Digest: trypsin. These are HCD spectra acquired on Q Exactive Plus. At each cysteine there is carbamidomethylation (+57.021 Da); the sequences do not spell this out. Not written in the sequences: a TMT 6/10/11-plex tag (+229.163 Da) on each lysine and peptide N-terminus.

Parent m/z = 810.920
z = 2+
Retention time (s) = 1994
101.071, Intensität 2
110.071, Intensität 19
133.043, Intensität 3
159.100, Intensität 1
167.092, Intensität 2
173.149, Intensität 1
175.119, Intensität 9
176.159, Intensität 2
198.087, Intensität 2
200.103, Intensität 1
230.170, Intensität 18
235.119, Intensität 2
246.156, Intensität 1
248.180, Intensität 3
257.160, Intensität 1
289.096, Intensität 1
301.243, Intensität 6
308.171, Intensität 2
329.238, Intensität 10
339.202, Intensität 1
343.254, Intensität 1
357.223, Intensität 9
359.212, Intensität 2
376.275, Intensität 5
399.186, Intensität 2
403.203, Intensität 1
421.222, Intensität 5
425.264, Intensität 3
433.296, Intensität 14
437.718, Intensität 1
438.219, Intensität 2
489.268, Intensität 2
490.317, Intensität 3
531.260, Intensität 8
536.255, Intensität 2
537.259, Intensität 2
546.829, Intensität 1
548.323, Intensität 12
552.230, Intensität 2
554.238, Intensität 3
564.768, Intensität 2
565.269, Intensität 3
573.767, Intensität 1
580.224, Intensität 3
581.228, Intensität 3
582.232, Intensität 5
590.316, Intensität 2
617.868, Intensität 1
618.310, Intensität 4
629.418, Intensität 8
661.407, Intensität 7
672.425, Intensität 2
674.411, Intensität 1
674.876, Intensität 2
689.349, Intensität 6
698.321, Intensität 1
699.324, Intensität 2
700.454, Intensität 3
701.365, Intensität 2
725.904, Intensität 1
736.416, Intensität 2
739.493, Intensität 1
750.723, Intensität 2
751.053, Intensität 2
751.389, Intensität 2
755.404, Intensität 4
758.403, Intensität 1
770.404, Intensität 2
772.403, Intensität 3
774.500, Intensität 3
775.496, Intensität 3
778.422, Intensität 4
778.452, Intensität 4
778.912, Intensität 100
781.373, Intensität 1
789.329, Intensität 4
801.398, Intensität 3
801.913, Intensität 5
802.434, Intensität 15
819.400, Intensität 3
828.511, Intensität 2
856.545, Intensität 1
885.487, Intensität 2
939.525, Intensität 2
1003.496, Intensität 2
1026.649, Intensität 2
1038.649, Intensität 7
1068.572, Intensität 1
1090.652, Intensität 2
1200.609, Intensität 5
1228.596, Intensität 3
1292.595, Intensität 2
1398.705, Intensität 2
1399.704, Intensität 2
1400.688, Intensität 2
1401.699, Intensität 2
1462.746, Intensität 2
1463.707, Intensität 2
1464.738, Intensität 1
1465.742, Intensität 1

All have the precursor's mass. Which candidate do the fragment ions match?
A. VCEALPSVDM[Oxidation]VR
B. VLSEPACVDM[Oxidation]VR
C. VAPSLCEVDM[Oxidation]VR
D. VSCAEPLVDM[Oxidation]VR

(A)
Matched fragment ions of the b and y series: 10 for A, 6 for B, 6 for C and 6 for D.

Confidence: 0.99
Identified fragments: 230.170 [cleaved tag], 802.434 [b5], 329.238 [b1], 357.223 [y3-64], 175.119 [y1], 689.349 [b4], 301.243 [a1], 421.222 [y3], 1200.609 [b9], 801.913 [p-18^2], 755.404 [y7-64], 618.310 [b3], 819.400 [y7], 1228.596 [y11-64], 133.043 [immonium C(cam)], 801.398 [y7-18], 1292.595 [y11], 590.316 [a3], 489.268 [b2], 939.525 [y9-64], 1068.572 [y10-64], 257.160 [y2-17]